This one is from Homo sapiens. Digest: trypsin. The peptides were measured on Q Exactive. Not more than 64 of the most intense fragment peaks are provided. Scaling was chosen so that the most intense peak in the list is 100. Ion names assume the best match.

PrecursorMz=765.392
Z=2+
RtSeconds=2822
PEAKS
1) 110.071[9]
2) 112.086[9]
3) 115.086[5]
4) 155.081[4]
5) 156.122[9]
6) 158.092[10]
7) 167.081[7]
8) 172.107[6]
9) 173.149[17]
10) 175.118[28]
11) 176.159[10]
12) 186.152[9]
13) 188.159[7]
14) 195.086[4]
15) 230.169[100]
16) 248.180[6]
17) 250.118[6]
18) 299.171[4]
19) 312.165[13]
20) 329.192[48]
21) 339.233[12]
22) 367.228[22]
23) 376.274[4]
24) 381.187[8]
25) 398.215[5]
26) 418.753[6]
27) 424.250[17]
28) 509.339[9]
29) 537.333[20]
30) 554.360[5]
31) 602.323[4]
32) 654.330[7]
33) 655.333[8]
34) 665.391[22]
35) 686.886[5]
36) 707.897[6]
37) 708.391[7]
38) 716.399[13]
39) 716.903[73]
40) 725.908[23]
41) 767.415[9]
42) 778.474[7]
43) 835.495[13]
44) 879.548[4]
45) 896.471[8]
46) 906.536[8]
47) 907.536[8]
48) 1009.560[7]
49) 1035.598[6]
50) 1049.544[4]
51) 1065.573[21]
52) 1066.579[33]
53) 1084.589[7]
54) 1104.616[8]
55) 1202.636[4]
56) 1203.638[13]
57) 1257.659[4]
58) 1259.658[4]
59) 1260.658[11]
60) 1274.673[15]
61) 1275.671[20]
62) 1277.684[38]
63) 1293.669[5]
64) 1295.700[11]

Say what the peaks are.
230.169 tag ion, 329.192 y3, 175.118 y1, 665.391 b4, 367.228 b1, 1065.573 y11-98, 537.333 b3, 424.250 b2, 716.399 parent-98(2+), 835.495 b6, 312.165 y3-17, 339.233 a1, 158.092 y1-17, 110.071 imm(H), 767.415 y8-98, 509.339 a3, 112.086 imm(R-17), 907.536 b7 M+1, 906.536 b7, 778.474 b5, 654.330 y7-98, 398.215 y4-98, 299.171 int(GLQ)

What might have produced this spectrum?
(+229.16)-HGLQLGAQS(+79.97)PGR
ID confidence: 99%

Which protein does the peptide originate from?
Zinc finger protein 687 (ZNF687, Q8N1G0), residues 1049 to 1060.

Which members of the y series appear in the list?
y1 and y3.

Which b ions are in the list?
b1, b2, b3, b4, b5, b6 and b7.

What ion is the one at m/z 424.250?
m/z 424.250 is identified as b2, representing the first 2 residues (HG), charge 1+.